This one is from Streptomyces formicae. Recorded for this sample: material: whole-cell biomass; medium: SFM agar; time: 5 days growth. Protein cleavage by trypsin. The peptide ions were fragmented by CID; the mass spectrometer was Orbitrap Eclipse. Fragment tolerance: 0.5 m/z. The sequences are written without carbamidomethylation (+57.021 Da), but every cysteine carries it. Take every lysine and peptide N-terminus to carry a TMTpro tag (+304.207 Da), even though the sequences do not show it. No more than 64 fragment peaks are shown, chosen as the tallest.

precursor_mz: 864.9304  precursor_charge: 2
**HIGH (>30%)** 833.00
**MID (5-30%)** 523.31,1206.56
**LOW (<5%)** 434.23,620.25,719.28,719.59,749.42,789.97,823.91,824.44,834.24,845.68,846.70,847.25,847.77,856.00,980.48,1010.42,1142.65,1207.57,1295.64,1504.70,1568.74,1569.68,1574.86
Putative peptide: EGEENM[Oxidation]PVPPPGR, 0.90
Modified residues: oxidation on M6
Formula: C67[13C]7H118N18[15N]2O25S
Theoretical neutral mass: 1727.8473 Da
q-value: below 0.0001
Measured neutral mass: 1727.846 Da
Explained peaks:
* 523.31 = y5
* 1206.56 = b8
* 856.00 = parent-H2O++
* 1010.42 = b6
* 1207.57 = b8 isotope
* 434.23 = b1